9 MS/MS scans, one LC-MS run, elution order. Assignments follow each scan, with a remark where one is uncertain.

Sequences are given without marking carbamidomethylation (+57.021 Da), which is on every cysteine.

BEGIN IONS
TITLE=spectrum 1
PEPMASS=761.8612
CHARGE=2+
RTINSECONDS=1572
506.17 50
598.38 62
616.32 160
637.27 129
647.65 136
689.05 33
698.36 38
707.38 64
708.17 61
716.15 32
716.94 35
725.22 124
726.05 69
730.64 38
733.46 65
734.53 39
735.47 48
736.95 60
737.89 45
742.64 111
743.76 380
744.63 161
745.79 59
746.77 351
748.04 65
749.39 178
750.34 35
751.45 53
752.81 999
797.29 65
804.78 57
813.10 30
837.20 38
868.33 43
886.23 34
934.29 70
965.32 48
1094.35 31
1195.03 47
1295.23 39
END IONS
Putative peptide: EVVCTHCPTGTAGK[+6.0201] (likely)
Matched peaks: y11++ (598.38), y7 (637.27), y12++ (647.65), a6 (698.36), p-H2O++ (752.81), y8 (797.29), b7-H2O (868.33), b7 (886.23), y9 (934.29), b8-H2O (965.32)

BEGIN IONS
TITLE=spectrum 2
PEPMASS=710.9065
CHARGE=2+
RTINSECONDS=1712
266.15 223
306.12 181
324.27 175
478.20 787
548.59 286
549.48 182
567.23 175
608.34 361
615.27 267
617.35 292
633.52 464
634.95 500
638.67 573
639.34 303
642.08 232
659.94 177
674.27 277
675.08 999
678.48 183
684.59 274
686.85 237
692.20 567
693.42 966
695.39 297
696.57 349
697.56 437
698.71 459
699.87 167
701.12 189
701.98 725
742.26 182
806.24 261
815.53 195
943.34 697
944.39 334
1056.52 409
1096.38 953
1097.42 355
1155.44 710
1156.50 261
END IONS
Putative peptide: HQVIQTVHPVEK[+6.0201] (confident)
Matched peaks: b2 (266.15), y4 or b4 (478.20), y5 (615.27), b11++ (634.95), p-H2O++ (701.98), b7 (806.24), y7 (815.53), y8 or b8 (943.34), y9 (1056.52), y10 (1155.44), y10 M+1 (1156.50)

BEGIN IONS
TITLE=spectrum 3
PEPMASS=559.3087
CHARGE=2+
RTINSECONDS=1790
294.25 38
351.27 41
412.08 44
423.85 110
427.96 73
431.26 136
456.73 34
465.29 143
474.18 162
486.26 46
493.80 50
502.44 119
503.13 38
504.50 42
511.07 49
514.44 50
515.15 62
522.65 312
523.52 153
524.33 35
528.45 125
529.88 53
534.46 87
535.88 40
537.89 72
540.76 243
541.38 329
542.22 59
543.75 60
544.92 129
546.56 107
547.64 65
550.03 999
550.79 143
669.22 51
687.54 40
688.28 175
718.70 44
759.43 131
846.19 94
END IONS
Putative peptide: LGTSAEGAHLR[+6.0201] (confident)
Matched peaks: y2 (294.25), b5-H2O (412.08), y8++ (423.85), y3 (431.26), y9-H2O++ (465.29), y9++ (474.18), y4 (502.44), b6-H2O (541.38), p-H2O++ (550.03), b8-H2O (669.22), y6 (688.28), y7 (759.43), y8 (846.19)

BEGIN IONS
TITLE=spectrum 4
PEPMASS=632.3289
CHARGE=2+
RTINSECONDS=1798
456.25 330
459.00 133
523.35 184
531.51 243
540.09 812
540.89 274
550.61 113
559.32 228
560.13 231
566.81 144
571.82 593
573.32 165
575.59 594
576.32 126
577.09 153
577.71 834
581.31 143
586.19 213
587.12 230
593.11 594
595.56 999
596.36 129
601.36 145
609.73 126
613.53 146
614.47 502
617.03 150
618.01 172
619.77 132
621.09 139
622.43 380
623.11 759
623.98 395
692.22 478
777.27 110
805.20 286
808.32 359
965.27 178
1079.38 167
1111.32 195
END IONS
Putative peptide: IANCIVHSTDK[+6.0201] (confident)
Matched peaks: y4 (456.25), b4 (459.00), y9++ (540.09), y10++ (575.59), y5 (593.11), p-H2O++ (623.11), y6 (692.22), y7 (805.20), b7 (808.32), y8 (965.27), y9 (1079.38), b10 (1111.32)

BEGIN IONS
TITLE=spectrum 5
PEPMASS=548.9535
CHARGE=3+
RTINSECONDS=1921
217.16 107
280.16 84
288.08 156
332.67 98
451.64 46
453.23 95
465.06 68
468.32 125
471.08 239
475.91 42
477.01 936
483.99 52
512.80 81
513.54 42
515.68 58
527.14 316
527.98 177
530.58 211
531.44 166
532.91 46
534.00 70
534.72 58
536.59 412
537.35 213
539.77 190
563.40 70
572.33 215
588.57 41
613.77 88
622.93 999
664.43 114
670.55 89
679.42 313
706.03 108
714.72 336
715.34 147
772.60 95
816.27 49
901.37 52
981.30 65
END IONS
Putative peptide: TDALTAHSAIHGTTSR[+6.0201] (confident)
Matched peaks: b2 (217.16), b3 (288.08), y6++ (332.67), y4-NH3 or y13+++ (453.23), y9++ (468.32), y14+++ (477.01), y5 (527.14), y10++ (536.59), y11-H2O++ (563.40), y11++ (572.33), b12++ (588.57), y12++ (622.93), y6 (664.43), y13-H2O++ (670.55), y13++ (679.42), y14-H2O++ (706.03), y14++ (714.72), y15++ (772.60)

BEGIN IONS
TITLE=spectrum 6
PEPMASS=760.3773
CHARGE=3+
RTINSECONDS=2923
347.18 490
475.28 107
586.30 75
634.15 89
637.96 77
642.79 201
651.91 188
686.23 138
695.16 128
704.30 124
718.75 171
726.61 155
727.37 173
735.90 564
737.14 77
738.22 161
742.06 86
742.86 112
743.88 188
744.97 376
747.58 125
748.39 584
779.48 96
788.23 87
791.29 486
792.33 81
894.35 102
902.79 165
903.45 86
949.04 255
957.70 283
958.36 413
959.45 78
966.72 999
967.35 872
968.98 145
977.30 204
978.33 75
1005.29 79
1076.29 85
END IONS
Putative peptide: METTHSFGNPSISVSTQQPPK[+6.0201] (probable)
Matched peaks: y3 (347.18), y4 (475.28), y12++ (637.96), b12-H2O++ (642.79), b12++ (651.91), b13++ or y13++ (695.16), y6 (704.30), b14-H2O++ (735.90), b14++ (744.97), b15-H2O++ (779.48), y7 (791.29), y7 M+1 (792.33), b17++ (902.79), b18++ (966.72), y9 or a9 (977.30), b9 (1005.29)

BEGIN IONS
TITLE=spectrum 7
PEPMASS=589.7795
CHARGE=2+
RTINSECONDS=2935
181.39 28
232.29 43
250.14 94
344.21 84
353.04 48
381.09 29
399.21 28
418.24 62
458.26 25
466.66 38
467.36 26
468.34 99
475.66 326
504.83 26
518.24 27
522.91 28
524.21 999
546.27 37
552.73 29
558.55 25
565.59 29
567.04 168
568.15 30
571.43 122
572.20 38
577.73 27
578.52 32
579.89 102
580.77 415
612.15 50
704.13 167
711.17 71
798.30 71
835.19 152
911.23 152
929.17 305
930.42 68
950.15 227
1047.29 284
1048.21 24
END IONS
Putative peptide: MPDMHVSMPK[+6.0201] (confident)
Matched peaks: y2 (250.14), y3 (381.09), y7++ (418.24), y4 (468.34), y8++ (475.66), y9++ (524.21), y5 (567.04), y5 M+1 (568.15), p-H2O++ (580.77), b5 (612.15), y6 (704.13), b6 (711.17), b7 (798.30), y7 (835.19), b8-H2O (911.23), b8 (929.17), y8 (950.15), y9 (1047.29), y9 M+1 (1048.21)

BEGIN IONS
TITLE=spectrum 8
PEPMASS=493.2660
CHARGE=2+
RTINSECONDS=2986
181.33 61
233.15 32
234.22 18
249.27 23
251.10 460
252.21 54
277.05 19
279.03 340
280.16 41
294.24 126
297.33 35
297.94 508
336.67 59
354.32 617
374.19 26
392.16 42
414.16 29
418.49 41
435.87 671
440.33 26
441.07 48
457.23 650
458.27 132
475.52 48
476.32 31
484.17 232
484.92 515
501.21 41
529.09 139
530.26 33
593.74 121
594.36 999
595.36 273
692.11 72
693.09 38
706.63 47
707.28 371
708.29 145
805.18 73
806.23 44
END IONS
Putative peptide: DYLHYIR[+6.0201] (confident)
Matched peaks: a2 (251.10), y2-NH3 (277.05), b2 (279.03), y2 (294.24), y4++ (297.94), y5++ (354.32), b3-H2O (374.19), b3 (392.16), y6++ (435.87), y3-NH3 (440.33), y3 (457.23), y3 M+1 (458.27), p-H2O++ (484.17), a4 (501.21), b4 (529.09), b4 M+1 (530.26), y4 (594.36), y4 M+1 (595.36), b5 (692.11), b5 M+1 (693.09), y5 (707.28), y5 M+1 (708.29), b6 (805.18), b6 M+1 (806.23)

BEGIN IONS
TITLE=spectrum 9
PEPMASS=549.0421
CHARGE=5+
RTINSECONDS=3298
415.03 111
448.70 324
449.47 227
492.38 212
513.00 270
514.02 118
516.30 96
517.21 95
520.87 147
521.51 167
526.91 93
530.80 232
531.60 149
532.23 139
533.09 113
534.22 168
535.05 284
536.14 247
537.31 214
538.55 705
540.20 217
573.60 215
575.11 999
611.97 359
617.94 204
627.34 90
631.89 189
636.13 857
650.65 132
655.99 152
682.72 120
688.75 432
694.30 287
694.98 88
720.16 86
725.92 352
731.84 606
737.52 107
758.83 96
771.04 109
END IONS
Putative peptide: SLTMVEDNEDDDEDGEELLHHHR[+6.0201] (possible)
Matched peaks: b5 (532.23), y14+++ (575.11), b12++ (682.72)

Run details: Material from Mus musculus was analysed. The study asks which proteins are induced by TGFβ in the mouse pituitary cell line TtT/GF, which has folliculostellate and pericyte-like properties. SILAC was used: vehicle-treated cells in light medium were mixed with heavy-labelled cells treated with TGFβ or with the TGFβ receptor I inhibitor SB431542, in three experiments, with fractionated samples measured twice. Conditions of this sample: strain: TtT/GF; material: cultured cells; silac mix: vehicle (light) and SB431542 TGFβ receptor I inhibitor (heavy); fraction: fraction 15. Protease for the digest: trypsin. Data were collected on LTQ Orbitrap. Fragment masses are of low resolution, good to about 0.5 m/z.